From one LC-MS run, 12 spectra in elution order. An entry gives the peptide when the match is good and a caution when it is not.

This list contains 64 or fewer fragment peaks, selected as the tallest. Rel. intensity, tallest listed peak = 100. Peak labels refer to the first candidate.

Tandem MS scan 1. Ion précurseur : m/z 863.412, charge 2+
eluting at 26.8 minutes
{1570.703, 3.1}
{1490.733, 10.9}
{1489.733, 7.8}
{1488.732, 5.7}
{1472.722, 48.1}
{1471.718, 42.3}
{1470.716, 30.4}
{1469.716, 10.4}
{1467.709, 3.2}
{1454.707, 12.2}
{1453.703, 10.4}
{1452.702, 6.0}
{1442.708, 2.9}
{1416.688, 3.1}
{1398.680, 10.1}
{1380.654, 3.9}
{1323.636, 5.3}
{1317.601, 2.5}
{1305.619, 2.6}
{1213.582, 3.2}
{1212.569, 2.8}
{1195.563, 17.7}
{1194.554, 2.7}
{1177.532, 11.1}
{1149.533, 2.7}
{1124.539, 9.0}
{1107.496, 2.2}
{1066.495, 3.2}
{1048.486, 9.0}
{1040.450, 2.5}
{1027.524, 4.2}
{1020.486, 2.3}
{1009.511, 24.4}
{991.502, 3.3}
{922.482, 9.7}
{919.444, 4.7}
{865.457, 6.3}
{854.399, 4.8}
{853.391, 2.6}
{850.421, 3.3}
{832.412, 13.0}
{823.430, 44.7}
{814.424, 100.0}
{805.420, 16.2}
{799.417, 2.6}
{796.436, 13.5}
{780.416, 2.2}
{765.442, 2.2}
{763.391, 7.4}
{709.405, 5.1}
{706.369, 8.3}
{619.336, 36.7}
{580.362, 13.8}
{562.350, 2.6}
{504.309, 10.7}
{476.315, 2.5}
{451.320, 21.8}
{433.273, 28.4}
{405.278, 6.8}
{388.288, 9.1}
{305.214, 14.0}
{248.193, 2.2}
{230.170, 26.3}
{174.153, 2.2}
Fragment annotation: 305.214 cleaved tag, 405.278 a1, 433.273 b1, 451.320 y1, 476.315 a2, 504.309 b2, 562.350 y2-H2O, 580.362 y2, 619.336 b3, 706.369 b4, 709.405 y3, 763.391 b5, 796.436 y4, 814.424 prec-H3PO4²⁺, 832.412 b6-H3PO4, 865.457 y5-H3PO4, 919.444 b7-H3PO4, 922.482 y6-H3PO4, 1009.511 y7-H3PO4, 1048.486 b8-H3PO4, 1107.496 y7, 1124.539 y8-H3PO4, 1177.532 b9-H3PO4
ID: [TMTpro]-QADSGS[Phospho]SEEK[TMTpro]
Estimated confidence: 0.85
Other contenders: [TMTpro]-QADSGSS[Phospho]EEK[TMTpro] (confidence 0.15)
Too few site-determining ions to place the modification firmly.
Protein match: Osteopontin (SPP1, P10451)

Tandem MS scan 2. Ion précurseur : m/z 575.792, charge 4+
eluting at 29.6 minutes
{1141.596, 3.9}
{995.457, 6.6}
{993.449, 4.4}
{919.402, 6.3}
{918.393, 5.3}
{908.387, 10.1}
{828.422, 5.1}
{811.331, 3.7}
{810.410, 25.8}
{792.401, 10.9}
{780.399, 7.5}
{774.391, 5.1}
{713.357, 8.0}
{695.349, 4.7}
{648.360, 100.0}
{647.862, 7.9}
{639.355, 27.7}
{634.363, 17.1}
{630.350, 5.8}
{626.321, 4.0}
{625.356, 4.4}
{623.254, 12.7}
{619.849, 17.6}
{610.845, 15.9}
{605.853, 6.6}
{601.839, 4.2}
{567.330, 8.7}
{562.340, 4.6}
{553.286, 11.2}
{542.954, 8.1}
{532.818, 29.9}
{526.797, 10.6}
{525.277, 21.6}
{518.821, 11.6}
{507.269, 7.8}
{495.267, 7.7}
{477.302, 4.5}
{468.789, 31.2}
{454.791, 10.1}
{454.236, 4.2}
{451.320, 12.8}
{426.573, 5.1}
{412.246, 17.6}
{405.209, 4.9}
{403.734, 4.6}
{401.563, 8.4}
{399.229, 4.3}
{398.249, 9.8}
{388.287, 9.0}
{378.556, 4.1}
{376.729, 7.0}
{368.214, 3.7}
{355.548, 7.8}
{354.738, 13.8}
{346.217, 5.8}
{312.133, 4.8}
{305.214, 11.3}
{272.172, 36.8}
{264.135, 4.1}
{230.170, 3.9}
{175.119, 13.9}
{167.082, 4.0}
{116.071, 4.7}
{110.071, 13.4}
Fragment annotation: 110.071 imm(H), 175.119 y1, 272.172 y2, 305.214 cleaved tag, 312.133 y5²⁺, 355.548 b7³⁺, 368.214 b4-NH3²⁺, 376.729 b4²⁺, 403.734 b5-NH3²⁺, 412.246 b5²⁺, 454.236 y9-H3PO4²⁺, 468.789 b6²⁺, 525.277 y5-H3PO4, 532.818 b7²⁺, 567.330 b8-H2O²⁺, 610.845 b9-H2O²⁺, 619.849 b9²⁺, 623.254 y5, 626.321 y6-H3PO4, 639.355 b10-H2O²⁺, 648.360 b10²⁺, 713.357 y7-H3PO4, 810.410 y8-H3PO4, 811.331 y7, 908.387 y8
ID: [TMTpro]-RGPHALQSSGPPSTPSS[Phospho]PR
Estimated confidence: 0.95
Protein match: Transcription factor HIVEP2 (HIVEP2, P31629)

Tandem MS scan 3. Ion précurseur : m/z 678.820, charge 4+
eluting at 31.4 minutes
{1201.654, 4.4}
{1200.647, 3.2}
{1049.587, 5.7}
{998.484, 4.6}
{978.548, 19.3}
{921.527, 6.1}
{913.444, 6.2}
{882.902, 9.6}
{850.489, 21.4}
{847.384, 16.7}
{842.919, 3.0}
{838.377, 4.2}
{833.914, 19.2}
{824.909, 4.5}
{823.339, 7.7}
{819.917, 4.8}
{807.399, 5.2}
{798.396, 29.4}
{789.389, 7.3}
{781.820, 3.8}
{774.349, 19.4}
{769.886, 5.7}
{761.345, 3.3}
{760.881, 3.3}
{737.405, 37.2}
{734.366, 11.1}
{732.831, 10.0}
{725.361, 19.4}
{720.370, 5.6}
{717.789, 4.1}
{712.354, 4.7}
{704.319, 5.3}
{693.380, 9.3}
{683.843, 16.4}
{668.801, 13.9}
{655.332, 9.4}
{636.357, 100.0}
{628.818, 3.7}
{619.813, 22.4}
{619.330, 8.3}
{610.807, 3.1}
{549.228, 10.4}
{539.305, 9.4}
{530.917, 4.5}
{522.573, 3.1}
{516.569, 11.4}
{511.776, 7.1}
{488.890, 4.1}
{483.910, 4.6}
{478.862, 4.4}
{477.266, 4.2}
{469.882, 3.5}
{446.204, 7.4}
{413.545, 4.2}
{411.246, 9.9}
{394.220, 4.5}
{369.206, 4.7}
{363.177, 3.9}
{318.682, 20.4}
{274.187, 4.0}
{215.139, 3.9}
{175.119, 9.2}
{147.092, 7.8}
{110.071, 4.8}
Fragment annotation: 110.071 imm(H), 175.119 y1, 215.139 internal LT, 274.187 y2, 318.682 y5²⁺, 363.177 internal PQH, 369.206 y6²⁺, 394.220 y3-NH3, 411.246 y3, 477.266 b6-H3PO4²⁺, 478.862 b9³⁺, 539.305 y4, 619.330 y5-NH3, 636.357 y5, 668.801 b9-H3PO4²⁺, 704.319 b10-H3PO4²⁺, 717.789 b9²⁺, 732.831 b11-H3PO4²⁺, 737.405 y6, 781.820 b11²⁺, 823.339 b12-H2O²⁺, 847.384 b14-H3PO4²⁺, 850.489 y7, 882.902 b15-H3PO4²⁺, 921.527 y8, 978.548 y9, 1049.587 y10
ID: [TMTpro]-S[Phospho]HSRQAS[Phospho]TDAGTAGALTPQHVR
Estimated confidence: 0.55
Other contenders: [TMTpro]-S[Phospho]HSRQAST[Phospho]DAGTAGALTPQHVR (confidence 0.25); [TMTpro]-SHS[Phospho]RQAS[Phospho]TDAGTAGALTPQHVR (confidence 0.10)
Too few site-determining ions to place the modification firmly.
Protein match: Transcriptional coactivator YAP1 (YAP1, P46937)

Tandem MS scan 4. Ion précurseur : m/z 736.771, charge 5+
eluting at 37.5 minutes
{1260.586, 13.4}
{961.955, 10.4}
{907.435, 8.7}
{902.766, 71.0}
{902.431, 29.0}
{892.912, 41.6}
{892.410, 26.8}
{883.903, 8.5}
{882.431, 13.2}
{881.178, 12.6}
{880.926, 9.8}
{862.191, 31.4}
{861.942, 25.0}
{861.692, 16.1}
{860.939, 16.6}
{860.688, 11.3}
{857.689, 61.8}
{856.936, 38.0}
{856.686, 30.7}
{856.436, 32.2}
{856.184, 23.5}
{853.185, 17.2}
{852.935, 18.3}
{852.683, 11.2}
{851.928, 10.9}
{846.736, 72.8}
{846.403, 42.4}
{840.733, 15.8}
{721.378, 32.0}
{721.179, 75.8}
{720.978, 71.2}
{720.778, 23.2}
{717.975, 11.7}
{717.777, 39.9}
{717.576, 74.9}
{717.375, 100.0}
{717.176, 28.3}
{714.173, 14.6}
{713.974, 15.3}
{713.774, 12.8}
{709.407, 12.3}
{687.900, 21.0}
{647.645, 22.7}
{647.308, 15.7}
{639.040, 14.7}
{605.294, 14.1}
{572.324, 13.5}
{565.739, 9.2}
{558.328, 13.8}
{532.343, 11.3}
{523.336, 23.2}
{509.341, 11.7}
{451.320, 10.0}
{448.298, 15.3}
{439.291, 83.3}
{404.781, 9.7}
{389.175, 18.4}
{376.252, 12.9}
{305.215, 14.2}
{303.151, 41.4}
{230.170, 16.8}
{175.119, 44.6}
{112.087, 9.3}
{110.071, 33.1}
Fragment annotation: 110.071 imm(H), 112.087 imm(R-NH3), 175.119 y1, 303.151 y4²⁺, 305.215 cleaved tag, 376.252 b1, 389.175 y6²⁺, 404.781 b2²⁺, 439.291 b3-H3PO4²⁺, 523.336 b5-H3PO4²⁺, 565.739 y9²⁺, 572.324 b5²⁺, 605.294 y4, 647.308 y17³⁺, 647.645 y17³⁺ iso1, 717.176 prec-H3PO4⁵⁺, 717.375 prec-H3PO4⁵⁺ iso1, 717.576 prec-H3PO4⁵⁺ iso2, 717.777 prec-H3PO4⁵⁺ iso3, 846.403 y24³⁺, 846.736 y24³⁺ iso1, 883.903 y16-NH3²⁺, 892.410 y16²⁺, 892.912 y16²⁺ iso1, 902.431 y26³⁺, 902.766 y26³⁺ iso1, 961.955 y17-NH3²⁺, 1260.586 y24-NH3²⁺
ID: [TMTpro]-AK[TMTpro]S[Phospho]PAPGLASGDRPPSVSSVHSEGDC[Carbamidomethyl]NRR
Estimated confidence: 0.85
Other contenders: [TMTpro]-AK[TMTpro]SPAPGLAS[Phospho]GDRPPSVSSVHSEGDC[Carbamidomethyl]NRR (confidence 0.05)
Too few site-determining ions to place the modification firmly.
Protein match: Nuclear receptor corepressor 2 (NCOR2, Q9Y618)

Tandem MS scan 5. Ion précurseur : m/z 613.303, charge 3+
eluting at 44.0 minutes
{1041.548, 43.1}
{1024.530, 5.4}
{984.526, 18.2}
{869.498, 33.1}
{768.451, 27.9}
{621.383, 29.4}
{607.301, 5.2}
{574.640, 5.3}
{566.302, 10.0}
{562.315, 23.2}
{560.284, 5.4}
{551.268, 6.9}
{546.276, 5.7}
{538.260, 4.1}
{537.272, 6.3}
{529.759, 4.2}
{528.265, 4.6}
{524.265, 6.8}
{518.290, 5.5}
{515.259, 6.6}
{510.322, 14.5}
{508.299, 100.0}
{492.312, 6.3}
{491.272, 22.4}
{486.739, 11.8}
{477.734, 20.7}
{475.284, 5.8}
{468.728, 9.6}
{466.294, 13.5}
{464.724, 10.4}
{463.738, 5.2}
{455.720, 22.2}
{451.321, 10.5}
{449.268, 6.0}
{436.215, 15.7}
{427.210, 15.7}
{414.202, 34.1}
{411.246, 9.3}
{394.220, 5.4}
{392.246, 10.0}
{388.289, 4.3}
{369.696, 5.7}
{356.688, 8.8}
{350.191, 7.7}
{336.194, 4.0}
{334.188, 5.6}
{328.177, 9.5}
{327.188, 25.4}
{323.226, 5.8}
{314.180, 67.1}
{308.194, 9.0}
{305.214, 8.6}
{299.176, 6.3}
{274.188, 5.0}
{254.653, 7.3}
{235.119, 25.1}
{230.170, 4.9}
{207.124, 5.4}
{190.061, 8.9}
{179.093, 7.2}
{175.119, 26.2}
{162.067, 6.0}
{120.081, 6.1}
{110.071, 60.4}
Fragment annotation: 110.071 imm(H), 120.081 imm(F), 175.119 y1, 207.124 internal PH-CO, 235.119 internal PH, 254.653 y4²⁺, 274.188 y2, 305.214 cleaved tag, 334.188 internal PHV, 350.191 b4-H3PO4²⁺, 392.246 b1, 394.220 y3-NH3, 411.246 y3, 436.215 b6-H3PO4²⁺, 475.284 b2-H3PO4, 486.739 b7-H3PO4²⁺, 491.272 y4-NH3, 508.299 y4, 562.315 b3-H3PO4, 607.301 prec-H2O³⁺, 621.383 y5, 768.451 y6, 869.498 y7, 984.526 y8, 1024.530 y9-NH3, 1041.548 y9
ID: [TMTpro]-ST[Phospho]SHGDTFLPHVR
Estimated confidence: 0.60
Other contenders: [TMTpro]-STS[Phospho]HGDTFLPHVR (confidence 0.30); [TMTpro]-S[Phospho]TSHGDTFLPHVR (confidence 0.10)
Too few site-determining ions to place the modification firmly.
Protein match: FERM domain-containing protein 5 (FRMD5, Q7Z6J6)

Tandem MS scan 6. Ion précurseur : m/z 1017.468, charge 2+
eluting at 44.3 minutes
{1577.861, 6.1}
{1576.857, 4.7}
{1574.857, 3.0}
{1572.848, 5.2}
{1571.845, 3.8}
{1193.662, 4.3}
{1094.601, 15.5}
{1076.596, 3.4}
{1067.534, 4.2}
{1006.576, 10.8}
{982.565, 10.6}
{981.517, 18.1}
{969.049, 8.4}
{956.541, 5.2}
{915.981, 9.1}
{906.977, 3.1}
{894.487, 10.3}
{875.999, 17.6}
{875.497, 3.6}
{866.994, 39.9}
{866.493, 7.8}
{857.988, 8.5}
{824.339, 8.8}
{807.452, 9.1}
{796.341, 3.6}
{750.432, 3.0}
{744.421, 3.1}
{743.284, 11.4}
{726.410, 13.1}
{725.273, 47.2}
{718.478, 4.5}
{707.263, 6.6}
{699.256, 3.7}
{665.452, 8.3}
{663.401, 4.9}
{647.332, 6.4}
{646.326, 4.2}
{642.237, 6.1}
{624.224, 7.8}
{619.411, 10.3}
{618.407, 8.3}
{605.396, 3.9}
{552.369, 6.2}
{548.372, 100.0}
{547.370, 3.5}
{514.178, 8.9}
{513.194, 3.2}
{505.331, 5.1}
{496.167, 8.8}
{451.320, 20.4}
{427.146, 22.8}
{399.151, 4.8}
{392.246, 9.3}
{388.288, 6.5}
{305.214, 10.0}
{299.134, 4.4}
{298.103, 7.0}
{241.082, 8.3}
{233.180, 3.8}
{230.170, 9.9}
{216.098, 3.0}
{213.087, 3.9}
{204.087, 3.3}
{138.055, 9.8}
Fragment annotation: 241.082 b2-H3PO4, 298.103 b3-H3PO4, 305.214 cleaved tag, 427.146 b4-H3PO4, 451.320 y1, 514.178 b5-H3PO4, 548.372 y2, 642.237 b6-H3PO4, 663.401 y3, 743.284 b7-H3PO4, 750.432 y4, 807.452 y5, 894.487 y6, 981.517 y7, 1076.596 y8-H2O, 1094.601 y8, 1193.662 y9
ID: [Acetyl]-S[Phospho]EGESQTVLSSGSDPK[TMTpro]
Estimated confidence: 0.98
Protein match: Nuclear receptor-binding protein (NRBP1, Q9UHY1)

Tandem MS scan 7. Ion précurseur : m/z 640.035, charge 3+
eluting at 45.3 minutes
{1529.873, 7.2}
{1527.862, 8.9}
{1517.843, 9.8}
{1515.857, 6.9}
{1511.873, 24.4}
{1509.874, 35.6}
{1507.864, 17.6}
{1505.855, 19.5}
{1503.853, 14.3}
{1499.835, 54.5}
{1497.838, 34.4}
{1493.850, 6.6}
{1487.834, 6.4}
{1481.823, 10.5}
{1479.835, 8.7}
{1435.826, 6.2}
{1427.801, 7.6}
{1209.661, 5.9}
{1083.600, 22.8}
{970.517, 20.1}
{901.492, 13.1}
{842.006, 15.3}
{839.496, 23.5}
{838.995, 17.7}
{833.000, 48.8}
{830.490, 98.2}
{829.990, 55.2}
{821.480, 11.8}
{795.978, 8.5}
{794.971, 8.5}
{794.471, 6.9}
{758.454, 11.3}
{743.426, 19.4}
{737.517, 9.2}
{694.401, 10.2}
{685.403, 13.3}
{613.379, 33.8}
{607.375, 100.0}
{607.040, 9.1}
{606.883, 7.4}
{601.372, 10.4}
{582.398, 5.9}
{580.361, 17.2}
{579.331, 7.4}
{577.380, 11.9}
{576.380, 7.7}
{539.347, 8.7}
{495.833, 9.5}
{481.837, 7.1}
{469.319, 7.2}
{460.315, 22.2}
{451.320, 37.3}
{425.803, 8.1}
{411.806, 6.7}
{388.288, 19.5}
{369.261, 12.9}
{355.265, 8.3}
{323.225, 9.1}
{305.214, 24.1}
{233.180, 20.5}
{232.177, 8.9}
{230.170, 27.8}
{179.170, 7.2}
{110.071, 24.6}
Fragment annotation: 305.214 cleaved tag, 369.261 b1²⁺, 425.803 b2²⁺, 451.320 y1, 460.315 b3-H3PO4²⁺, 495.833 b4-H3PO4²⁺, 539.347 b5-H3PO4²⁺, 579.331 b5-H2O²⁺, 580.361 y2, 607.375 prec-H3PO4³⁺, 685.403 b7-H3PO4²⁺, 737.517 b1, 743.426 y3, 901.492 y5, 970.517 y6-H3PO4, 1083.600 y7-H3PO4
ID: [TMTpro]-K[TMTpro]LS[Phospho]ASYEK[TMTpro]
Estimated confidence: 0.98
Protein match: F-box/WD repeat-containing protein 1A (BTRC, Q9Y297)

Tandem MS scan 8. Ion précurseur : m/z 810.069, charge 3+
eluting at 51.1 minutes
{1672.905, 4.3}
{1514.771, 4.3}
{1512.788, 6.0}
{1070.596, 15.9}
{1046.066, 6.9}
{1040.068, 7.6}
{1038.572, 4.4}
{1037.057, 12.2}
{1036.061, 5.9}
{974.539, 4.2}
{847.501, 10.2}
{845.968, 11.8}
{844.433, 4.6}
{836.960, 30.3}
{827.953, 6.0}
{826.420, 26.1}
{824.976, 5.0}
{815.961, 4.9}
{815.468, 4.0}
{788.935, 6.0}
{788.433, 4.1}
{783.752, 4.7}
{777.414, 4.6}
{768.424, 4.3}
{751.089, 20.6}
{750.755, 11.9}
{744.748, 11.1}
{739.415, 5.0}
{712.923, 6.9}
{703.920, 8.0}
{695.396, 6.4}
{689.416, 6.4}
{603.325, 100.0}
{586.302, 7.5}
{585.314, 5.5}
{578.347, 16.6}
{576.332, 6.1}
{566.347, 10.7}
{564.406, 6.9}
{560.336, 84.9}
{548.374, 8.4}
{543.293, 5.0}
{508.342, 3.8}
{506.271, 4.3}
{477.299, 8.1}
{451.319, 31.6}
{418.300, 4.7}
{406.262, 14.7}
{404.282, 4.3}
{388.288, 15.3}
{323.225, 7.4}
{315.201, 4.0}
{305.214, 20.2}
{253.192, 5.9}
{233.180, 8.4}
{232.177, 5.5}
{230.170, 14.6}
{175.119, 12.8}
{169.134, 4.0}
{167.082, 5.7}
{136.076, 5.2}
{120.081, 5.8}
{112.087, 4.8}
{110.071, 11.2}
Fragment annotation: 112.087 imm(R-NH3), 120.081 imm(F), 136.076 imm(Y), 175.119 y1, 305.214 cleaved tag, 406.262 b1, 477.299 b2, 506.271 y4, 560.336 b3-H3PO4, 585.314 y5-H2O, 586.302 y5-NH3, 603.325 y5, 703.920 b8-H3PO4²⁺, 777.414 prec-H3PO4³⁺, 788.433 y12-H3PO4²⁺, 788.935 y12-H3PO4²⁺ iso1, 826.420 y8-H3PO4, 836.960 y13-H3PO4²⁺, 847.501 internal PPGYK[TMTpro], 1672.905 y13-H3PO4
ID: [TMTpro]-TAT[Phospho]PPGYK[TMTpro]PGS[Phospho]PPSFR
Estimated confidence: 0.99
Protein match: Atrophin-1 (ATN1, P54259)

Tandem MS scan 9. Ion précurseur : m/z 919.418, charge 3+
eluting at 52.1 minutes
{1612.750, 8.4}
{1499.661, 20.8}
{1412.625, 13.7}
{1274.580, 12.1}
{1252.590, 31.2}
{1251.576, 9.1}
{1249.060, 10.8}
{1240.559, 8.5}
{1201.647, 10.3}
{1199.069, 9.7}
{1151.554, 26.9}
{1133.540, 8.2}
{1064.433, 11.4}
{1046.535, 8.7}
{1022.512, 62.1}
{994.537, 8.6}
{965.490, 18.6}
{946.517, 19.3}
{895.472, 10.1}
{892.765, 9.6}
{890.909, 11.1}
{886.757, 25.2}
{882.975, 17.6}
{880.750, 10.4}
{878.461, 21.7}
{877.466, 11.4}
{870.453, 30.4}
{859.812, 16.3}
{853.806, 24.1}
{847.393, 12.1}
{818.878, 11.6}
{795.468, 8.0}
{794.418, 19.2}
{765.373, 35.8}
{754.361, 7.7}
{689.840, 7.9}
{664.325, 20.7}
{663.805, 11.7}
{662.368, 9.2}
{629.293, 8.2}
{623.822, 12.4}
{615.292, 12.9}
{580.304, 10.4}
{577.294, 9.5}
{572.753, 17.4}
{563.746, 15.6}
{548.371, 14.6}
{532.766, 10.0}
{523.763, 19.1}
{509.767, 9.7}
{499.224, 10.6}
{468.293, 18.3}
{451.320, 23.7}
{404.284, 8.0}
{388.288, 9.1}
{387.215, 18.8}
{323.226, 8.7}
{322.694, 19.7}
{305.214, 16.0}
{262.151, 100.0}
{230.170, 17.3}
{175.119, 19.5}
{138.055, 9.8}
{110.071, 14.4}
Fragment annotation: 175.119 y1, 262.151 y2, 305.214 cleaved tag, 322.694 b3-H3PO4²⁺, 387.215 b4-H3PO4²⁺, 499.224 b6-H2O²⁺, 523.763 b7-H3PO4²⁺, 563.746 b7-H2O²⁺, 572.753 b7²⁺, 577.294 y5, 580.304 b8-H3PO4²⁺, 623.822 b9-H3PO4²⁺, 629.293 b8²⁺, 663.805 b9-H2O²⁺, 664.325 y6, 754.361 b11-H3PO4²⁺, 765.373 y7, 818.878 b12-H3PO4²⁺, 847.393 b13-H3PO4²⁺, 878.461 y8, 886.757 prec-H3PO4³⁺, 890.909 b14-H3PO4²⁺, 965.490 y9, 1022.512 y10, 1133.540 y11-H2O, 1151.554 y11, 1199.069 b20-H3PO4²⁺, 1240.559 b8-NH3, 1252.590 y12, 1412.625 y13, 1499.661 y14, 1612.750 y15
ID: [TMTpro]-RNS[Phospho]EGSELSC[Carbamidomethyl]TEGSLTSSLDSR
Estimated confidence: 0.98
Protein match: Rho GTPase-activating protein 21 (ARHGAP21, Q5T5U3)

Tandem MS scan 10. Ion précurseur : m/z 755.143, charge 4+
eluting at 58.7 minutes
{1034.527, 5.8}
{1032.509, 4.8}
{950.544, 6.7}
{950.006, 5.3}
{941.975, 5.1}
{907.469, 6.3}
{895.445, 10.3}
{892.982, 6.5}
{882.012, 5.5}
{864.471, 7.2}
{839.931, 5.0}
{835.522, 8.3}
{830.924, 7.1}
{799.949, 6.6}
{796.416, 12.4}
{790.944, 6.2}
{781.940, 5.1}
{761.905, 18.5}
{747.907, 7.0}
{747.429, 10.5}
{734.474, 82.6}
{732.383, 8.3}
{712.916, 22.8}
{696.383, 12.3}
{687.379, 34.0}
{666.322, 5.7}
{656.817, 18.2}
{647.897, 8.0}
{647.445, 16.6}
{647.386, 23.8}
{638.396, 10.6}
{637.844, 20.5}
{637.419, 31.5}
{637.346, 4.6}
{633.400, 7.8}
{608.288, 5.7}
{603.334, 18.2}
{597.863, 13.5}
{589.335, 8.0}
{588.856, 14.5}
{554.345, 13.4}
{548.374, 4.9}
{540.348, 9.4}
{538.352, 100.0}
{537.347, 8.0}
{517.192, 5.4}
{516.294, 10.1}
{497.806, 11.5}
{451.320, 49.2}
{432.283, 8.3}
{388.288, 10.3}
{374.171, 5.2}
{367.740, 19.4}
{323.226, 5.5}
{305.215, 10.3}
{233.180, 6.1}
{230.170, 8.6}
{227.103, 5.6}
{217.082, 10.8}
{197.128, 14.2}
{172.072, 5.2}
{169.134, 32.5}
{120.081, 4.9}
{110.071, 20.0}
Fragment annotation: 169.134 internal PV-CO, 172.072 internal GN, 197.128 internal PV, 217.082 internal SE, 305.215 cleaved tag, 367.740 y4²⁺, 432.283 b3-H3PO4²⁺, 451.320 y1, 497.806 b4-H3PO4²⁺, 538.352 y2, 554.345 b5-H3PO4²⁺, 597.863 b6-H3PO4²⁺, 603.334 b5²⁺, 637.419 y3, 637.844 b6-H2O²⁺, 687.379 b7-H2O²⁺, 696.383 b7²⁺, 712.916 b8-H3PO4²⁺, 734.474 y4, 761.905 b8²⁺, 796.416 b9-H2O²⁺, 799.949 b10-H3PO4²⁺, 835.522 y5, 839.931 b10-H2O²⁺, 864.471 b11-H3PO4²⁺, 892.982 b12-H3PO4²⁺, 941.975 b12²⁺, 950.006 b13-H3PO4²⁺, 950.544 y6
ID: [TMTpro]-K[TMTpro]GS[Phospho]MISVMSSEGNADTPVSK[TMTpro]
Estimated confidence: 0.99
Protein match: Neurofibromin (NF1, P21359)

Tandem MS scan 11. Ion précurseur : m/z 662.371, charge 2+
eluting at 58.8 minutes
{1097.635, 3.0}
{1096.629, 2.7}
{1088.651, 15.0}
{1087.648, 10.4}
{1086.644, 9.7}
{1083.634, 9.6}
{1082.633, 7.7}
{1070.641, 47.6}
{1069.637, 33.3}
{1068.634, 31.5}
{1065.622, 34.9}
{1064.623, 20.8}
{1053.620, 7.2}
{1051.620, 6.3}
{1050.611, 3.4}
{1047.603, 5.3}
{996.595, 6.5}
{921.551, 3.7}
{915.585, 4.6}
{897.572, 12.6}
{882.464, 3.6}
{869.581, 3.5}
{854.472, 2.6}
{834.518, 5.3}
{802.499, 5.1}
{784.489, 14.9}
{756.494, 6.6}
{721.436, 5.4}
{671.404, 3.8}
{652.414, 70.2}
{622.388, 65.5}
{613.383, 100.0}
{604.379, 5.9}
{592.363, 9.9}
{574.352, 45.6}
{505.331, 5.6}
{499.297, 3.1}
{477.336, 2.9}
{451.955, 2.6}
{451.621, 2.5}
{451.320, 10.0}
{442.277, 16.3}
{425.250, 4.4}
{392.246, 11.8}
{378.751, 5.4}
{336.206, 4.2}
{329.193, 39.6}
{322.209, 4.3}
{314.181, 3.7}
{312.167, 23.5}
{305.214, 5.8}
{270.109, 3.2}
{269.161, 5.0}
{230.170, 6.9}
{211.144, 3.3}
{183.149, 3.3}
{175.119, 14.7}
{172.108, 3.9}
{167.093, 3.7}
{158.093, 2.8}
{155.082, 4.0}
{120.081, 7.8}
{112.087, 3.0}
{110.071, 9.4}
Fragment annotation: 112.087 imm(R-NH3), 155.082 internal PG, 158.093 y1-NH3, 175.119 y1, 183.149 internal PI-CO, 211.144 internal PI, 305.214 cleaved tag, 312.167 y3-NH3, 329.193 y3, 392.246 b1, 425.250 y4-NH3, 442.277 y4, 477.336 a2, 505.331 b2, 574.352 b3-H3PO4, 613.383 prec-H3PO4²⁺, 652.414 y6, 671.404 b4-H3PO4, 721.436 y7-H3PO4, 784.489 b5-H3PO4, 834.518 y8-H3PO4, 854.472 a5, 882.464 b5, 897.572 b6-H3PO4
ID: [TMTpro]-SLS[Phospho]PILPGR
Estimated confidence: 0.99
Protein match: Rho guanine nucleotide exchange factor 18 (ARHGEF18, Q6ZSZ5)

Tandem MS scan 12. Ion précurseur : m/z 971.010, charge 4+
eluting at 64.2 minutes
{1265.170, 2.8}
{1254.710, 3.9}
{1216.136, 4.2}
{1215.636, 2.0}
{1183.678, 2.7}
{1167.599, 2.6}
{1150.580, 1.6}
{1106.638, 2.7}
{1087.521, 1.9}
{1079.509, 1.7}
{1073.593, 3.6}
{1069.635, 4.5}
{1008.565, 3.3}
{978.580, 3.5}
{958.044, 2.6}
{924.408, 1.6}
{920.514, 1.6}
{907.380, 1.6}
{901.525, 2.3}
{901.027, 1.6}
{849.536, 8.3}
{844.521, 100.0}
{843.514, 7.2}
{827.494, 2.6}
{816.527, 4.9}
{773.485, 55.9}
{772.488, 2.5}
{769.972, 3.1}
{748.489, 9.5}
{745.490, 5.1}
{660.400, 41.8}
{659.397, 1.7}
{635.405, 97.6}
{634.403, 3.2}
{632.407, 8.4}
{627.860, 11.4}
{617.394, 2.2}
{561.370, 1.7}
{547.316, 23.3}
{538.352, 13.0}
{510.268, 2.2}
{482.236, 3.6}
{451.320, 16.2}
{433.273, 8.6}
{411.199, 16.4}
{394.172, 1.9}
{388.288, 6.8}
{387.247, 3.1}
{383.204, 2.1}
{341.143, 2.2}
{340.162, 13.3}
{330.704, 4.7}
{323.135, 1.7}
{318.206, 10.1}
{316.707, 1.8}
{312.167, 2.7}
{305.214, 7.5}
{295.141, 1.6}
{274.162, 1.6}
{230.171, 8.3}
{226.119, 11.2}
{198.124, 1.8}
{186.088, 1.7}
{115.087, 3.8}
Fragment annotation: 186.088 internal NA, 198.124 internal PQ-CO, 226.119 internal PQ, 305.214 cleaved tag, 318.206 y3²⁺, 340.162 internal PQN, 411.199 internal APQN, 433.273 b1, 451.320 y1, 510.268 internal PQNAV, 538.352 y2, 547.316 b2, 561.370 internal K[TMTpro]Q, 617.394 y3-H2O, 632.407 a3, 635.405 y3, 660.400 b3, 745.490 a4, 748.489 y4, 769.972 y8²⁺, 773.485 b4, 816.527 a5, 827.494 b5-NH3, 843.514 y9²⁺, 844.521 b5, 849.536 y5, 901.027 y10²⁺, 901.525 y10²⁺ iso1, 958.044 y11²⁺, 978.580 y6, 1008.565 y12²⁺, 1069.635 b7, 1106.638 y7, 1183.678 b8, 1215.636 y16-H3PO4²⁺, 1216.136 y16-H3PO4²⁺ iso1, 1254.710 b9, 1265.170 y17-H3PO4²⁺
ID: [TMTpro]-QNLLAPQNAVS[Phospho]SEETNDFK[TMTpro]QETLPSK[TMTpro]
Estimated confidence: 0.50
Other contenders: [TMTpro]-QNLLAPQNAVSS[Phospho]EETNDFK[TMTpro]QETLPSK[TMTpro] (confidence 0.45)
Too few site-determining ions to place the modification firmly.
Protein match: Osteopontin (SPP1, P10451)

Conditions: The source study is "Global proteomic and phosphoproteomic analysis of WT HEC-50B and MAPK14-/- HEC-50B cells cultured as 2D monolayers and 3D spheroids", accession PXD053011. Taxonomy: Homo sapiens. CSK lysis, reduction/alkylation, LysC/trypsin digestion, TMTpro 16plex labelling, pooling, high pH reversed-phase fractionation, Fe-NTA phosphopeptide enrichment; nanoLC on Aurora C18, 100 min gradient, Orbitrap Exploris 480 turboTMTpro, HCD. Sample conditions: strain: HEC-50B; material: cells; time: 12 days culture; extract: phosphopeptides (Fe-NTA enrichment); mixed conditions: wild type and MAPK14 knockout, 2D monolayer and 3D spheroid; fraction: 4. Digestion was done with trypsin. MS2 spectra: HCD, acquired on Orbitrap Exploris 480.